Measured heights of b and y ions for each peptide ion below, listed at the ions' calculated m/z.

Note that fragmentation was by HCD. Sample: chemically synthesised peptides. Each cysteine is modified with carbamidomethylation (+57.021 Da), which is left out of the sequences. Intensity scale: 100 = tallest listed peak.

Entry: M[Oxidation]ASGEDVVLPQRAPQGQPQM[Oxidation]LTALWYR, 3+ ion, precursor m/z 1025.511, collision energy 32
175.119,22 "y1"
219.080,87 "b2"
306.112,17 "b3"
338.182,10 "y2"
363.133,5 "b4"
492.176,11 "b5"
524.262,13 "y3"
607.203,25 "b6"
637.346,5 "y4"
647.834,22 "y10²⁺"
706.271,20 "b7"
805.340,15 "b8"
809.430,15 "y6"
852.930,8 "y14²⁺"
918.424,10 "b9"
922.515,11 "y7"
1069.550,9 "y8"
1079.055,100 "y18²⁺"
1135.597,49 "y19²⁺"
1185.131,32 "y20²⁺"
1234.665,16 "y21²⁺"
1292.179,17 "y22²⁺"
1294.661,23 "y10"
1385.211,18 "y24²⁺"
1428.727,14 "y25²⁺"

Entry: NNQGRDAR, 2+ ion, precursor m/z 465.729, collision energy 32
175.119,16 "y1"
229.093,5 "b2"
246.156,100 "y2"
351.686,2 "y6²⁺"
357.152,1 "b3"
361.183,5 "y3"
408.707,4 "y7²⁺"
570.274,2 "b5"
685.301,90 "b6"
756.338,3 "b7"

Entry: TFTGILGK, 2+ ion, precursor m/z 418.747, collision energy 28
147.113,5 "y1"
204.134,22 "y2"
244.166,1 "y5²⁺"
249.123,22 "b2"
294.689,1 "y6²⁺"
317.218,24 "y3"
350.171,2 "b3"
368.224,2 "y7²⁺"
407.193,1 "b4"
430.302,3 "y4"
487.324,22 "y5"
588.372,100 "y6"
735.440,12 "y7"

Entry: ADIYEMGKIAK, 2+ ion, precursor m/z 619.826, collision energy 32
147.113,25 "y1"
187.071,24 "b2"
218.150,23 "y2"
300.155,50 "b3"
331.234,15 "y3"
388.720,2 "y7²⁺"
459.329,7 "y4"
463.219,7 "b4"
470.252,32 "y8²⁺"
516.350,37 "y5"
526.794,26 "y9²⁺"
584.308,14 "y10²⁺"
592.261,10 "b5"
647.391,62 "y6"
776.433,84 "y7"
780.323,2 "b7"
908.418,3 "b8"
939.497,100 "y8"
1021.502,7 "b9"
1052.581,10 "y9"
1092.539,3 "b10"
1167.608,2 "y10"

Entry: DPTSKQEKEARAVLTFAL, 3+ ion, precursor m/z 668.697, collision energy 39
132.102,100 "y1"
203.139,55 "y2"
213.087,26 "b2"
314.135,19 "b3"
401.167,5 "b4"
529.262,6 "b5"
657.320,9 "b6"
720.876,15 "b13²⁺"
777.418,11 "b14²⁺"
827.942,13 "b15²⁺"
901.476,4 "b16²⁺"

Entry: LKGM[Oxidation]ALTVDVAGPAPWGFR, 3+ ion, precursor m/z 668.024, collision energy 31
175.119,5 "y1"
242.186,3 "b2"
322.187,1 "y2"
331.674,50 "y5²⁺"
366.210,3 "b7²⁺"
367.193,2 "y6²⁺"
379.209,8 "y3"
415.719,21 "y7²⁺"
444.230,9 "y8²⁺"
446.243,2 "b4"
473.257,18 "b9²⁺"
479.748,1 "y9²⁺"
517.280,6 "b5"
522.792,3 "b10²⁺"
558.310,1 "b11²⁺"
565.288,9 "y4"
586.821,3 "b12²⁺"
630.364,10 "b6"
635.347,1 "b13²⁺"
662.341,100 "y5"
731.412,12 "b7"
733.378,16 "y6"
830.431,86 "y7"
887.452,88 "y8"
945.507,47 "b9"
958.489,40 "y9"
1044.576,9 "b10"
1057.558,3 "y10"
1115.613,5 "b11"
1172.634,11 "b12"

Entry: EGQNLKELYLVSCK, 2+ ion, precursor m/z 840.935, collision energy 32
147.113,23 "y1"
307.143,52 "y2"
315.130,7 "b3"
394.175,100 "y3"
429.173,11 "b4"
493.244,30 "y4"
542.257,12 "b5"
606.328,24 "y5"
670.352,6 "b6"
683.874,7 "y11²⁺"
769.391,23 "y6"
776.414,14 "y13²⁺"
799.394,12 "b7"
882.475,18 "y7"
912.479,13 "b8"
1011.518,32 "y8"
1075.542,15 "b9"
1139.613,36 "y9"
1188.626,12 "b10"
1252.697,8 "y10"
1287.694,8 "b11"
1366.740,8 "y11"
1374.726,5 "b12"

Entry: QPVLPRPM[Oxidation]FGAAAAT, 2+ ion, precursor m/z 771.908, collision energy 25
120.066,23 "y1"
191.103,56 "y2"
226.119,10 "b2"
262.140,16 "y3"
325.187,29 "b3"
333.177,12 "y4"
404.214,3 "y5"
438.271,28 "b4"
461.235,4 "y6"
553.277,20 "y11²⁺"
605.824,2 "b11²⁺"
608.304,3 "y7"
609.819,21 "y12²⁺"
641.342,19 "b12²⁺"
659.353,5 "y13²⁺"
676.861,50 "b13²⁺"
691.425,5 "b6"
707.879,7 "y14²⁺"
712.379,67 "b14²⁺"
852.392,13 "y9"
1008.493,5 "y10"
1082.582,2 "b9"
1105.546,100 "y11"
1139.603,3 "b10"
1210.640,5 "b11"
1218.630,25 "y12"
1281.677,10 "b12"
1317.698,21 "y13"
1352.714,9 "b13"

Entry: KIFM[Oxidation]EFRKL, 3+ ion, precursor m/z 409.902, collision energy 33
132.102,18 "y1"
242.186,10 "b2"
260.197,17 "y2"
282.187,25 "y4²⁺"
346.708,5 "y5²⁺"
389.255,16 "b3"
416.298,38 "y3"
420.226,35 "y6²⁺"
484.755,8 "b7²⁺"
493.760,77 "y7²⁺"
536.290,1 "b4"
548.802,2 "b8²⁺"
550.302,15 "y8²⁺"
563.366,83 "y4"
692.409,100 "y5"
839.444,40 "y6"
968.502,3 "b7"
986.513,19 "y7"

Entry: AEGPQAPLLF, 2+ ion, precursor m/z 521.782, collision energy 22
166.086,100 "y1"
201.087,3 "b2"
279.170,52 "y2"
483.220,25 "b5"
489.307,63 "y4"
554.257,49 "b6"
560.344,32 "y5"
651.310,3 "b7"
764.394,99 "b8"
877.478,88 "b9"